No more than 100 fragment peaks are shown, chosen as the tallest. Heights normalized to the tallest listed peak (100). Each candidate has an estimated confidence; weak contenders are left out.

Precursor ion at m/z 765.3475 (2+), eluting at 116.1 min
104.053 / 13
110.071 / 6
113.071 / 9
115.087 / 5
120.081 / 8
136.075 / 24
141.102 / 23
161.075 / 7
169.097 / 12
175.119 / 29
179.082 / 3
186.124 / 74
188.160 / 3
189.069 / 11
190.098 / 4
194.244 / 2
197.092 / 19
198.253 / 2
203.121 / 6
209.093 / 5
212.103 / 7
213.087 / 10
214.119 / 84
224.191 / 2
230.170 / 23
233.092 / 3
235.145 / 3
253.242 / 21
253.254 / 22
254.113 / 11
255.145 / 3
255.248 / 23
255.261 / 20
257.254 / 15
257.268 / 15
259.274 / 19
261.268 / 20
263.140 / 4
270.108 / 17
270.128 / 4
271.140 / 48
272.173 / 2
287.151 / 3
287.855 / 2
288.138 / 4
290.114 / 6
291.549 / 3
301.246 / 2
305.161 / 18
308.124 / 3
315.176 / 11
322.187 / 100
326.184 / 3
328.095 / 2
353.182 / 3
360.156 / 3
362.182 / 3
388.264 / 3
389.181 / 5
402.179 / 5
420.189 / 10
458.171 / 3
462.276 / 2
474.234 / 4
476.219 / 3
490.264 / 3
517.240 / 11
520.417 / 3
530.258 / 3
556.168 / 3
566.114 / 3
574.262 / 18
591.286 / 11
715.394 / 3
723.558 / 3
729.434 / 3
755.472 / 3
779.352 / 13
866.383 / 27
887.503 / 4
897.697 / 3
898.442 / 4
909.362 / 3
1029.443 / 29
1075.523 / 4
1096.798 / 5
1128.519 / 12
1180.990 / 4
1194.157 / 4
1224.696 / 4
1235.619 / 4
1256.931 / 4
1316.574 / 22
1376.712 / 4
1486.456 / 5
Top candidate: NVGMVYSGMGPDFR
Confidence in the match: very strong, 99%
Bonds covered: 9 of 13 | Organism: Mytilus galloprovincialis | Neutral mass: 1528.680 Da
Fragment assignments: {"imm. M": 104.053, "imm. F": 120.081, "imm. Y": 136.075, "int GM-CO": 161.075, "y1": 175.119, "a2": 186.124, "int GM": 189.069, "b2-NH3": 197.092, "int PD": 213.087, "b2": 214.119, "int VY-CO": 235.145, "b3-NH3": 254.113, "int VY": 263.140, "int GPD": 270.108, "b3": 271.140, "int VGM": 288.138, "int YSG-H2O": 290.114, "y2-NH3": 305.161, "int YSG": 308.124, "y2": 322.187, "int PDF": 360.156, "b4": 402.179, "y3-NH3": 420.189, "y4-NH3": 517.240, "y5-NH3": 574.262, "y5": 591.286, "y7": 779.352, "y8": 866.383, "y9": 1029.443, "y10": 1128.519, "y12": 1316.574}

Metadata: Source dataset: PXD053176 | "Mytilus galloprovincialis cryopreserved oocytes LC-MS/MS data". The origin of the sample is Mytilus galloprovincialis. Experimental condition: material: oocytes; multiplexed conditions: seawater control, DMSO 1.5 M, ethylene glycol 1.5 M, each cryoprotectant with flash freezing or monitored slow freezing; fraction: 3. The protease here was trypsin. The instrument used was LTQ Orbitrap Elite.